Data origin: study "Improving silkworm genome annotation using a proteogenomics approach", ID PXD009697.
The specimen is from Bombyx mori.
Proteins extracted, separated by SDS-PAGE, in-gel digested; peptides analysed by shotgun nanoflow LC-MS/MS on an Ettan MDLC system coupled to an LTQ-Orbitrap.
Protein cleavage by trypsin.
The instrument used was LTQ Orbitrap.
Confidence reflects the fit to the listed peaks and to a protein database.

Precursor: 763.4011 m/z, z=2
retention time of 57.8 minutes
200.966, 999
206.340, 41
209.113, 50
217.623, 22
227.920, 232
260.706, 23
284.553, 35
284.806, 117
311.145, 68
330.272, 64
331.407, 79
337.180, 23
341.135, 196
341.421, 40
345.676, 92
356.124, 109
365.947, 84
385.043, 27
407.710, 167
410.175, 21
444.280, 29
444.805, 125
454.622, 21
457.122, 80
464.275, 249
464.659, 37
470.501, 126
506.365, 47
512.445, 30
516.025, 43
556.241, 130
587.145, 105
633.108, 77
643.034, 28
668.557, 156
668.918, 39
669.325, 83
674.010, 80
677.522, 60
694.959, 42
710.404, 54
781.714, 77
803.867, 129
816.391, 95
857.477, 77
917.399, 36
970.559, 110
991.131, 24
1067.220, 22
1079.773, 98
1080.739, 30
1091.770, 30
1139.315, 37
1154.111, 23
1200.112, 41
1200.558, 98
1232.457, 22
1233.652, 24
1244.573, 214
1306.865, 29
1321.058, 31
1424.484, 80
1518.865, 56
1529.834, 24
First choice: VLLPDTAFISGFVM(ox)
How sure: 70%
Next best: other (prob. 30%)
Ions assigned: y5 = 556.241, y6 = 669.325, b7 = 710.404, y7 = 816.391, b8 = 857.477, b9 = 970.559, y11 = 1200.558